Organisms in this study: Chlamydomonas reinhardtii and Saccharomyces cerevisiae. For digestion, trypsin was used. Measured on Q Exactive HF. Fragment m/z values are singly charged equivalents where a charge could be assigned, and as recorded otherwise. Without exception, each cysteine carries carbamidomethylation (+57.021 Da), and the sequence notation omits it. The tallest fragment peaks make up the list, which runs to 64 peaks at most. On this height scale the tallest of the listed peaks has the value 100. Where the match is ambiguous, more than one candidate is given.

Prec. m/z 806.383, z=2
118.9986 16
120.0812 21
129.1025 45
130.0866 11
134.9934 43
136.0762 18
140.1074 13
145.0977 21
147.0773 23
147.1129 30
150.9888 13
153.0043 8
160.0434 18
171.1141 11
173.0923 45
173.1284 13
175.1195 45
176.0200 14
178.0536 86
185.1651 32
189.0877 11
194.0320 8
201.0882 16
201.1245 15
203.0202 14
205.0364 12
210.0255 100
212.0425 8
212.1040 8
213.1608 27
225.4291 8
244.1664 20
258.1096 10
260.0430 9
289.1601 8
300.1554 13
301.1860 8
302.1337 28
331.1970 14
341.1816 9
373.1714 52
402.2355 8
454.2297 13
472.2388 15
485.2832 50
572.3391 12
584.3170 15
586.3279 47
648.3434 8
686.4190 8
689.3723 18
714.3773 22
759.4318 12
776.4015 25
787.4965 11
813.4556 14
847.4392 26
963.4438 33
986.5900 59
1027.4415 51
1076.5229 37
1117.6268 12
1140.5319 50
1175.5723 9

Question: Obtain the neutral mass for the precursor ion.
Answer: 1610.751 Da, the result of (m/z minus 1.00728) times 2.

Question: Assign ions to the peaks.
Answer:
147.11 → y1
244.17 → y2
331.20 → y3
402.24 → y4
1027.44 → y9
1140.53 → y10
173.09 → b2
302.13 → b3
373.17 → b4
472.24 → b5
129.10 → y1-H2O
130.09 → y1-NH3
963.44 → y9-CH4SO
1076.52 → y10-CH4SO
454.23 → b5-H2O
145.10 → a2
300.16 → internal EAV
120.08 → Imm-F

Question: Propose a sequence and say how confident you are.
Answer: TAEAVISDEM(ox)FASPK
ID confidence: confident
Other possibilities: none in contention

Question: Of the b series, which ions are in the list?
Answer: b2, b3, b4 and b5.